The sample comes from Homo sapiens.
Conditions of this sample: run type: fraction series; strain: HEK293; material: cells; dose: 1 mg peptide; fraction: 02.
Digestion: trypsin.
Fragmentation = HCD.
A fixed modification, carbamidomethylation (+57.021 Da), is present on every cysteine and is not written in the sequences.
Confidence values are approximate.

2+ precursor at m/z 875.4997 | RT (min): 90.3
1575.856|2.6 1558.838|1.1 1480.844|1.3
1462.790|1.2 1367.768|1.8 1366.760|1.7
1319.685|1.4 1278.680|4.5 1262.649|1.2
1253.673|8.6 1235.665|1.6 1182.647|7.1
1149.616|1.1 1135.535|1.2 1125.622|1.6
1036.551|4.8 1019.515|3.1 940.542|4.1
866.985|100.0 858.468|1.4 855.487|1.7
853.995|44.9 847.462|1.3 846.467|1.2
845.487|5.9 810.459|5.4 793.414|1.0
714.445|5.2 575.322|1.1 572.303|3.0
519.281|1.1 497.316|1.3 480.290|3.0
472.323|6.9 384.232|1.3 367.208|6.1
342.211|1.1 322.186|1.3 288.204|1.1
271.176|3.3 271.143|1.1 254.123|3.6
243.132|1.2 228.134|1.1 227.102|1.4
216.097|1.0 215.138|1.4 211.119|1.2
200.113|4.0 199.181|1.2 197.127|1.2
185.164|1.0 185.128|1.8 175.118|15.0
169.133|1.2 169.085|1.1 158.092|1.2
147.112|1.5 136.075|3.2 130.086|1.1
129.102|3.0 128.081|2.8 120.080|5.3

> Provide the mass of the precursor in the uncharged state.
Applying (m/z − 1.00728) × 2 yields 1748.985 Da.

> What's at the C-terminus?
R, that is, arginine.

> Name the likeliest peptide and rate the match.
{"[Carbamyl]-RALIAGGGAPEIELALR": "99%"}

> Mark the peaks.
y(1)-NH3	158.09
y(1)	175.12
internal AL	185.13
b(1)	200.11
internal EI-CO	215.14
internal PE	227.10
internal EI	243.13
b(2)-NH3	254.12
y(2)-NH3	271.18
y(2)	288.20
y(3)-NH3	342.21
b(3)-NH3	367.21
b(3)	384.23
y(4)	472.32
b(4)-NH3	480.29
b(4)	497.32
b(12)++	575.32
y(6)	714.45
b(9)	810.46
p-NH3++	866.99
y(8)	940.54
b(11)-NH3	1019.52
b(11)	1036.55
y(11)	1125.62
b(12)	1149.62
y(12)	1182.65
y(13)-H2O	1235.67
y(13)	1253.67
b(13)	1278.68
y(14)	1366.76
y(14) M+1	1367.77
b(15)	1462.79
b(16)-NH3	1558.84
b(16)	1575.86